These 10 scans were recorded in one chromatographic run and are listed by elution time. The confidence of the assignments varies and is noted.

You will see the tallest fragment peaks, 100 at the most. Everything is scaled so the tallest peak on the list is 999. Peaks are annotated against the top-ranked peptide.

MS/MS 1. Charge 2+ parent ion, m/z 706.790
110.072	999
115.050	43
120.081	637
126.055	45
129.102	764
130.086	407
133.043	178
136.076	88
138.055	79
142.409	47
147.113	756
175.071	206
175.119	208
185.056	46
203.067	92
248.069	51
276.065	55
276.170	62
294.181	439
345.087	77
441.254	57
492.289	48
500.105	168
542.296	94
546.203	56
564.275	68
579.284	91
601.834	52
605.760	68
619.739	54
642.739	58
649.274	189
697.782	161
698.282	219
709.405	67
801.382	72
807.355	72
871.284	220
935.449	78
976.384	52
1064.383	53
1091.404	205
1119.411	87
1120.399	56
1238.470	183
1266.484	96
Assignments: 147.113 = y_1 +K; 294.181 = y_2 +F; 441.254 = y_3 +F; 542.296 = y_4 +T; 807.355 = y_6 +QD(na); 935.449 = y_7 +K; 605.760 = y_9++ +C(cam)D; 649.274 = y_10++ +S; 203.067 = b_2 +DS; 871.284 = b_7; 1119.411 = b_9 +TF; 1266.484 = b_10 +F; 129.102 = y_1-H2O; 130.086 = y_1-NH3; 276.170 = y_2-H2O; 185.056 = b_2-H2O; 345.087 = b_3-H2O; 175.071 = a_2; 1091.404 = a_9; 1238.470 = a_10; 697.782 = precursor-H2O++; 698.282 = precursor-NH3++; 248.069 = internal SC(cam); 276.065 = internal C(cam)D; 120.081 = immonium F; 133.043 = immonium C(cam)
Sequences that fit:
1) DSC(cam)DKQDTFFK, carrying a sodium ion in place of a proton (+21.982 Da) at an undetermined site | highly likely, 90%

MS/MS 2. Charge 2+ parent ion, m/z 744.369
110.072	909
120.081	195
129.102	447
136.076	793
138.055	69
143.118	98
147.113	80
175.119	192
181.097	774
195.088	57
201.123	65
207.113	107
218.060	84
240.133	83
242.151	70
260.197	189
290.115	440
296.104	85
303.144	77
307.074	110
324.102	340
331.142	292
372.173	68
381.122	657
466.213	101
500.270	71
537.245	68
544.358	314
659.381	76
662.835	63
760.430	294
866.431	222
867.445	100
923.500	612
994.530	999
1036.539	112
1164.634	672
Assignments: 147.113 = y_1 +K; 544.358 = y_4 +QVR(me); 659.381 = y_5 +D; 760.430 = y_6 +T; 923.500 = y_7 +Y; 994.530 = y_8 +A; 1164.634 = y_10 +GI; 662.835 = y_11++ +C(cam); 324.102 = b_2 +YC(cam); 381.122 = b_3 +G; 129.102 = y_1-H2O; 296.104 = a_2; 218.060 = internal C(cam)G; 242.151 = internal GIA; 331.142 = internal C(cam)GI; 136.076 = immonium Y
Sequences that fit:
1) YC(cam)GIAYTDQVR(me)K | highly likely, 85%
2) none of these | less likely, 15%

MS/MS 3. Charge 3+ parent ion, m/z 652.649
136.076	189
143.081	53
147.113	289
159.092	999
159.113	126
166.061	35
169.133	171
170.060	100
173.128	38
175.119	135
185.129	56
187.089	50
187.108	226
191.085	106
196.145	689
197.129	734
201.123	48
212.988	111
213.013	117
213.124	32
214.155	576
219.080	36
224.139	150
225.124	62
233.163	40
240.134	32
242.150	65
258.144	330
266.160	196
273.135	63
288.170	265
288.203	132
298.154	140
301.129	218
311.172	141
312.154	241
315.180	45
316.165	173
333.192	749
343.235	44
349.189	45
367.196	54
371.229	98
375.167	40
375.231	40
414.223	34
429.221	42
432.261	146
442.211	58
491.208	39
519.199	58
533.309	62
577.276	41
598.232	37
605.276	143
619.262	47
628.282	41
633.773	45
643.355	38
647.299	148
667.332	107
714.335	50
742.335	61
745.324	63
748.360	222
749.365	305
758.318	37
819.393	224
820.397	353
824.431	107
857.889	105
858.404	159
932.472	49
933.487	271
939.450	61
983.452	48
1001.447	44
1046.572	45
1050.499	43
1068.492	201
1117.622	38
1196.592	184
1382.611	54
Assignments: 147.113 = y_1 +K; 333.192 = y_2 +W; 432.261 = y_3 +V; 533.309 = y_4 +T; 824.431 = y_7 +GSF; 939.450 = y_8 +D; 1068.492 = y_9 +E; 1196.592 = y_10 +K; 667.332 = y_11++ +H; 857.889 = y_14++ +SMY; 242.150 = b_2 +QI; 315.180 = y_2-H2O; 316.165 = y_2-NH3; 1050.499 = y_9-H2O; 224.139 = b_2-H2O; 225.124 = b_2-NH3; 311.172 = b_3-H2O; 312.154 = b_3-NH3; 442.211 = b_4-H2O; 605.276 = b_5-H2O; 742.335 = b_6-H2O; 214.155 = a_2; 173.128 = internal IS-CO; 191.085 = internal SM-CO; 201.123 = internal IS; 219.080 = internal SM; 240.134 = internal KE-H2O; 258.144 = internal KE; 266.160 = internal HK; 273.135 = internal YH-CO; 301.129 = internal YH; 429.221 = internal YHK; 519.199 = internal SMYH; 136.076 = immonium Y; 159.092 = immonium W
Sequences that fit:
1) QISMYHKEDGSFTVWK | more likely than not, 75%
2) none of these | less likely, 25%

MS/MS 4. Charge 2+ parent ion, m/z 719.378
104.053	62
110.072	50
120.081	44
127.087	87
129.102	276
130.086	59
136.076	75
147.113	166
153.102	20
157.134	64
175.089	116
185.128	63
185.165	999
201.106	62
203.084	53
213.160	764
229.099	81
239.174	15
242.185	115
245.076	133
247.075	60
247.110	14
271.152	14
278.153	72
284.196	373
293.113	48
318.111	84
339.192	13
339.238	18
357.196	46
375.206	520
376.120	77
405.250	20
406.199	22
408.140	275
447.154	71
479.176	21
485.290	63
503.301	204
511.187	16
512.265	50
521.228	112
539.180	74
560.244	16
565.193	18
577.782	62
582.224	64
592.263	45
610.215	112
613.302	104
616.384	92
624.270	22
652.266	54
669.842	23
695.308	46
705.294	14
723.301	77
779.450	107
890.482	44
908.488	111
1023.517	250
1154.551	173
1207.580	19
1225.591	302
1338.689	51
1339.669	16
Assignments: 147.113 = y_1 +K; 616.384 = y_5; 779.450 = y_6 +Y; 908.488 = y_7 +E; 1023.517 = y_8 +D; 512.265 = y_8++; 1154.551 = y_9 +M; 577.782 = y_9++; 1225.591 = y_10 +A; 613.302 = y_10++; 1338.689 = y_11 +L; 669.842 = y_11++; 213.160 = b_2 +VL; 284.196 = b_3 +A; 129.102 = y_1-H2O; 130.086 = y_1-NH3; 242.185 = y_2-H2O; 339.238 = y_3-H2O; 890.482 = y_7-H2O; 1207.580 = y_10-H2O; 185.165 = a_2; 157.134 = internal LA-CO; 175.089 = internal AM-CO; 185.128 = internal LA; 203.084 = internal AM; 245.076 = internal DE; 247.075 = internal MD; 293.113 = internal EY; 318.111 = internal AMD; 357.196 = internal MKP; 376.120 = internal MDE; 408.140 = internal DEY; 447.154 = internal AMDE; 539.180 = internal MDEY; 104.053 = immonium M; 136.076 = immonium Y
Sequences that fit:
1) VLAMDEYMKPIK | more likely than not, 75%
2) none of these | less likely, 25%

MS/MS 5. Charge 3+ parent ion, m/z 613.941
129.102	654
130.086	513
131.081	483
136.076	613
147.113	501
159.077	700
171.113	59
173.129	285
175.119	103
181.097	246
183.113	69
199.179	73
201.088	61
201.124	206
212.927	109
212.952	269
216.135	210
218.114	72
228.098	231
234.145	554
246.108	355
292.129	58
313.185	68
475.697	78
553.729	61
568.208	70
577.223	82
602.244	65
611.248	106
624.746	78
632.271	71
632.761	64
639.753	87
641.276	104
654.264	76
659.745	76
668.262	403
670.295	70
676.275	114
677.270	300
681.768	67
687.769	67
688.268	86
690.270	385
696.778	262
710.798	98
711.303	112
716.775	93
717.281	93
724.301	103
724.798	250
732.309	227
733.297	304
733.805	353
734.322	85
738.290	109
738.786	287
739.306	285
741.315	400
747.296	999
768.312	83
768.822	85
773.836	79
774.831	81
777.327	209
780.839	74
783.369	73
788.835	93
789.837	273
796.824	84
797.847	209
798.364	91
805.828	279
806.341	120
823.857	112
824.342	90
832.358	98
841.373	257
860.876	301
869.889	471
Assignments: 147.113 = y_1 +K; 234.145 = y_2 +S; 641.276 = y_11++; 741.315 = y_13++ +AE; 841.373 = y_15++ +SL; 869.889 = y_16++ +G; 159.077 = b_2 +TG; 246.108 = b_3 +S; 129.102 = y_1-H2O; 130.086 = y_1-NH3; 216.135 = y_2-H2O; 668.262 = y_6-NH3; 632.271 = y_11-H2O++; 632.761 = y_11-NH3++; 732.309 = y_13-H2O++; 832.358 = y_15-H2O++; 860.876 = y_16-H2O++; 228.098 = b_3-H2O; 131.081 = a_2; 218.114 = a_3
Sequences that fit:
1) TGSLAEFSFQSGENISK with a calcium ion in place of two protons (+37.947 Da) (unlocalised) | about even, 40%
2) none of these | about even, 60%

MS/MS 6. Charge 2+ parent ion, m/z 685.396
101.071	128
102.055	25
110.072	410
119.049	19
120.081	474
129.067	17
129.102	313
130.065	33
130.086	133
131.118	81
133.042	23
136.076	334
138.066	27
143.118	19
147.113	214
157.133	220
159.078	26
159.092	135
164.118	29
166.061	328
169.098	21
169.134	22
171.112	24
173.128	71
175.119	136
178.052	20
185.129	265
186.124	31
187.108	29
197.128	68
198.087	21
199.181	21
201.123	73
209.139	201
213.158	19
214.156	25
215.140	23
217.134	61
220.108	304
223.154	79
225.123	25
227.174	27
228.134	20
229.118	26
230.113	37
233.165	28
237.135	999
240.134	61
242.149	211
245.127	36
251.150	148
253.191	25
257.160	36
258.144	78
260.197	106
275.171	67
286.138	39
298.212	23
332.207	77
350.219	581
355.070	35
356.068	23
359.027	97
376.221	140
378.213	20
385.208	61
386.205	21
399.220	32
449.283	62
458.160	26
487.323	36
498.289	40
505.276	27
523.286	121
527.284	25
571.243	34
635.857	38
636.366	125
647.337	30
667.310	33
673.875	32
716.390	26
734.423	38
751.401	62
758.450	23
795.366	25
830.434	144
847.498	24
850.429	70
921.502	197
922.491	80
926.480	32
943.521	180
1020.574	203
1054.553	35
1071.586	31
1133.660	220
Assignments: 147.113 = y_1 +K; 260.197 = y_2 +L; 487.323 = y_4 +NI; 716.390 = y_6 +ND; 830.434 = y_7 +N; 943.521 = y_8 +L; 1071.586 = y_9 +Q; 185.129 = b_2 +AL; 298.212 = b_3 +L; 129.102 = y_1-H2O; 130.086 = y_1-NH3; 1054.553 = y_9-NH3; 527.284 = y_9-H2O++; 636.366 = b_6-NH3; 157.133 = a_2; 101.071 = immonium Q
Sequences that fit:
1) ALLQLNNDNILK isolated at M+1 | almost certain, 99%

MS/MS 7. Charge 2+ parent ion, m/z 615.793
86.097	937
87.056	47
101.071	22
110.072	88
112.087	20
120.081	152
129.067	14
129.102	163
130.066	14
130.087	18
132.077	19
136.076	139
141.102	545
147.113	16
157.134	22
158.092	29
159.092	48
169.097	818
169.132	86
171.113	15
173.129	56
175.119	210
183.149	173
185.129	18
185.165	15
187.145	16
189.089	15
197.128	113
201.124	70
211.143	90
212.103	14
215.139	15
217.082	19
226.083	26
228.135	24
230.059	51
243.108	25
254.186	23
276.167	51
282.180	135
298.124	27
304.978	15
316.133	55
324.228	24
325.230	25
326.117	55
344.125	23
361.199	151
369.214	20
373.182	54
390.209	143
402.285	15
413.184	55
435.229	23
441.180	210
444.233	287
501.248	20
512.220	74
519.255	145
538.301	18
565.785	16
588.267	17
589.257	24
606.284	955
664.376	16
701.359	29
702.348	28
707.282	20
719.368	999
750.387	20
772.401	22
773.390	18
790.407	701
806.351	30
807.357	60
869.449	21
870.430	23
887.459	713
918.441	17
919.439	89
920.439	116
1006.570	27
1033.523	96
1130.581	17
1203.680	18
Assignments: 175.119 = y_1 +R; 276.167 = y_2 +T; 390.209 = y_3 +N; 519.255 = y_4 +E; 606.284 = y_5 +S; 719.368 = y_6 +L; 790.407 = y_7 +A; 887.459 = y_8 +P; 444.233 = y_8++; 344.125 = b_3 +C(pyrocam)SI; 441.180 = b_4 +P; 512.220 = b_5 +A; 158.092 = y_1-NH3; 373.182 = y_3-NH3; 589.257 = y_5-NH3; 701.359 = y_6-H2O; 702.348 = y_6-NH3; 772.401 = y_7-H2O; 869.449 = y_8-H2O; 870.430 = y_8-NH3; 435.229 = y_8-H2O++; 326.117 = b_3-H2O; 316.133 = a_3; 413.184 = a_4; 141.102 = internal PA-CO; 157.134 = internal AL-CO; 169.097 = internal PA; 173.129 = internal SI-CO; 183.149 = internal IP-CO; 185.129 = internal AL; 189.089 = internal SE-CO; 201.124 = internal SI; 211.143 = internal IP; 217.082 = internal SE; 282.180 = internal IPA; 369.214 = internal SIPA; 86.097 = immonium L/I; 87.056 = immonium N; 112.087 = immonium R-NH3
Sequences that fit:
1) C(pyrocam)SIPALSENTR | more likely than not, 70%
2) none of these | less likely, 30%

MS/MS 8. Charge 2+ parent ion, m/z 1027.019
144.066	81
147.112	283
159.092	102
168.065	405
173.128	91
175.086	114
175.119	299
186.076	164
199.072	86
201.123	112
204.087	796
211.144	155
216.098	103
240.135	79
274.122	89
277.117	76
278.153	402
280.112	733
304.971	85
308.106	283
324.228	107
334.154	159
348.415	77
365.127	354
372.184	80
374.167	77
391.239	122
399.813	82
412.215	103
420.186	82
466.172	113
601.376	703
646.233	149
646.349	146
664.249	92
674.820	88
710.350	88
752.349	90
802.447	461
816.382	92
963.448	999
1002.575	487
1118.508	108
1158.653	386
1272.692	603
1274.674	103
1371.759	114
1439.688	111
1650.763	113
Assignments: 147.112 = y_1 +K; 278.153 = y_2 +M; 391.239 = y_3 +I; 601.376 = y_5 +PL; 802.447 = y_7 +SN; 1002.575 = y_9 +TV; 1158.653 = y_11 +GV; 1272.692 = y_12 +N; 1371.759 = y_13 +V; 308.106 = b_2 +C(cam)F; 365.127 = b_3 +G; 466.172 = b_4 +T; 664.249 = b_6-NH3; 280.112 = a_2; 173.128 = internal TV-CO; 201.123 = internal TV; 211.144 = internal PL; 216.098 = internal TN; 324.228 = internal PLI; 374.167 = internal GTNT; 412.215 = internal SNPL; 420.186 = internal FGTN
Sequences that fit:
1) C(cam)FGTNTVNGVTVSNPLIMK isolated at M+1 | almost certain, 98%

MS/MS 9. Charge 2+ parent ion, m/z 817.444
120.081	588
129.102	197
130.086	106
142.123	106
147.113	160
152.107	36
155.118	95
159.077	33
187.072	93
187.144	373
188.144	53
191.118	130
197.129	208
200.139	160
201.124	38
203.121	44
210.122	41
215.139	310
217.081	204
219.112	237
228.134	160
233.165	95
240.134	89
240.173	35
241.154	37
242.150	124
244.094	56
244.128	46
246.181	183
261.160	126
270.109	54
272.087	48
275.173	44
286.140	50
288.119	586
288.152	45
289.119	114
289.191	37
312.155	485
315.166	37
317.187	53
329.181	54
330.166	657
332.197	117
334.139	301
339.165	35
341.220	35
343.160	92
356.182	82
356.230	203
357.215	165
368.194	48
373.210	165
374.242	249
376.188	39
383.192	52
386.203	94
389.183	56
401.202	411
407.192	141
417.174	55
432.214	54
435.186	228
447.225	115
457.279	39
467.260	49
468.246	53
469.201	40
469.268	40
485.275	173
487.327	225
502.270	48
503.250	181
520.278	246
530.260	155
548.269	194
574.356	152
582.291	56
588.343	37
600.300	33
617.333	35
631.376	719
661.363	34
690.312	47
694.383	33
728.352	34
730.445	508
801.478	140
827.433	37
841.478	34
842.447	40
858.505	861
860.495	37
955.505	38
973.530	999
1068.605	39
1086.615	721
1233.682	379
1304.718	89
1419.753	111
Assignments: 147.113 = y_1 +K; 246.181 = y_2 +V; 374.242 = y_3 +Q; 487.327 = y_4 +L; 574.356 = y_5 +S; 631.376 = y_6 +G; 730.445 = y_7 +V; 801.478 = y_8 +A; 858.505 = y_9 +G; 973.530 = y_10 +D; 1086.615 = y_11 +L; 1233.682 = y_12 +F; 1304.718 = y_13 +A; 1419.753 = y_14 +D; 215.139 = b_2 +LT; 330.166 = b_3 +D; 401.202 = b_4 +A; 548.269 = b_5 +F; 129.102 = y_1-H2O; 130.086 = y_1-NH3; 356.230 = y_3-H2O; 357.215 = y_3-NH3; 841.478 = y_9-NH3; 1068.605 = y_11-H2O; 197.129 = b_2-H2O; 312.155 = b_3-H2O; 383.192 = b_4-H2O; 530.260 = b_5-H2O; 187.144 = a_2; 373.210 = a_4; 520.278 = a_5; 159.077 = internal DA-CO; 187.072 = internal DA; 191.118 = internal AF-CO; 200.139 = internal QV-CO; 201.124 = internal SL; 217.081 = internal TD; 219.112 = internal AF; 228.134 = internal QV; 233.165 = internal FL-CO; 242.150 = internal LQ; 244.094 = internal DGA; 244.128 = internal VGS; 261.160 = internal FL; 270.109 = internal TDA-H2O; 286.140 = internal LDG; 288.119 = internal TDA; 315.166 = internal AVGS; 329.181 = internal SLQ; 332.197 = internal AFL; 334.139 = internal DAF; 341.220 = internal LQV; 343.160 = internal DGAV; 376.188 = internal FLD; 386.203 = internal GSLQ; 435.186 = internal TDAF; 447.225 = internal DAFL; 120.081 = immonium F
Sequences that fit:
1) LTDAFLDGAVGSLQVK | more likely than not, 75%
2) none of these | less likely, 25%

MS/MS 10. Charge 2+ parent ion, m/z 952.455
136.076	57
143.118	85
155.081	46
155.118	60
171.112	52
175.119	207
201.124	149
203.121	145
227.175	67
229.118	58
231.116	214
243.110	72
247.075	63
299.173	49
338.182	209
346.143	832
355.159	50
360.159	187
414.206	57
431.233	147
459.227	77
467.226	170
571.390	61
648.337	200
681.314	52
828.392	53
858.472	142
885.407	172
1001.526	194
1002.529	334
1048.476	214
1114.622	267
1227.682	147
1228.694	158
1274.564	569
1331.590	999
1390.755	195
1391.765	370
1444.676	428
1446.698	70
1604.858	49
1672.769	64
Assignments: 175.119 = y_1 +R; 338.182 = y_2 +Y; 467.226 = y_3 +E; 681.314 = y_5 +VD; 828.392 = y_6 +F; 885.407 = y_7 +G; 1048.476 = y_8 +Y; 1274.564 = y_10 +PE; 1331.590 = y_11 +G; 1444.676 = y_12 +L; 1672.769 = y_14 +DI; 231.116 = b_2 +VM; 346.143 = b_3 +D; 459.227 = b_4 +I; 203.121 = a_2; 431.233 = a_4; 143.118 = internal LG-CO; 155.081 = internal GP; 171.112 = internal LG; 201.124 = internal DI-CO; 227.175 = internal IL; 229.118 = internal DI; 247.075 = internal MD; 360.159 = internal MDI; 136.076 = immonium Y
Sequences that fit:
1) VMDILGPEYGFVDEYR isolated at M+1 | almost certain, 99%

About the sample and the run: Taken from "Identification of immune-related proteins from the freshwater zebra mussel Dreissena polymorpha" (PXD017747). Derived from Dreissena polymorpha. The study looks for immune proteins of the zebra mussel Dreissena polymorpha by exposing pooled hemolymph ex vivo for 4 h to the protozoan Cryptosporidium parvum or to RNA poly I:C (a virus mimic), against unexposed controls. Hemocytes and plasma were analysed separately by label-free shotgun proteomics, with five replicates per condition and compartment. Cleavage enzyme: trypsin. Mass spectrometer: Q Exactive HF.